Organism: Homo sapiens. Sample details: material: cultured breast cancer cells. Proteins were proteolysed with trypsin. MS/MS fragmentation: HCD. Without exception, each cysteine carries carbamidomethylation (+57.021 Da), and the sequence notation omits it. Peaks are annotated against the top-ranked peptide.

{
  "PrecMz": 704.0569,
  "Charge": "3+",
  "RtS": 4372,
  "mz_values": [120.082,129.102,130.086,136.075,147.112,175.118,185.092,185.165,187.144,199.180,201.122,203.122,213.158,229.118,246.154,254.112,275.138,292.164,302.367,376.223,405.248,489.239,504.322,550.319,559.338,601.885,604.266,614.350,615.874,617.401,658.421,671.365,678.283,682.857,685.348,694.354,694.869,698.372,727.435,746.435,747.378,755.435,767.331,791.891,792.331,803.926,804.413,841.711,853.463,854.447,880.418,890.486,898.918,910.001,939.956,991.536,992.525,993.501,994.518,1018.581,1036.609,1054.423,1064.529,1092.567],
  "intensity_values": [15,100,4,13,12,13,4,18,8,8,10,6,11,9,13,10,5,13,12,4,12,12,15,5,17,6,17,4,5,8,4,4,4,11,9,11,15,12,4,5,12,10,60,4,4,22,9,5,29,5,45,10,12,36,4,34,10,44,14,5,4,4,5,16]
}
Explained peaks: 175.12: y(1), 246.15: y(2), 489.24: y(4), 604.27: y(5), 767.33: y(6), 880.42: y(7), 993.50: y(8), 1092.57: y(9), 682.86: y(12)++, 747.38: y(13)++, 803.93: y(14)++, 853.46: y(15)++, 910.00: y(16)++, 991.54: y(17)++, 292.16: b(2), 405.25: b(3), 504.32: b(4), 617.40: b(5), 746.44: b(6), 890.49: b(8), 1018.58: b(9), 559.34: b(10)++, 615.87: b(11)++, 275.14: b(2)-NH3, 550.32: b(10)-H2O++, 698.37: precursor-NH3+++, 185.17: internal IV-CO, 213.16: internal IV, 376.22: internal YIV, 136.08: imm Y
Candidates: {"KYIVLEGSKVLIYDNEAR": "99%"}
Modified residues: none
Formula: C96H156N24O29
Calculated mass: 2109.1470 Da
Bond coverage: 15 of 17
Protein's organism: Homo sapiens
Observed mass: 2109.149 Da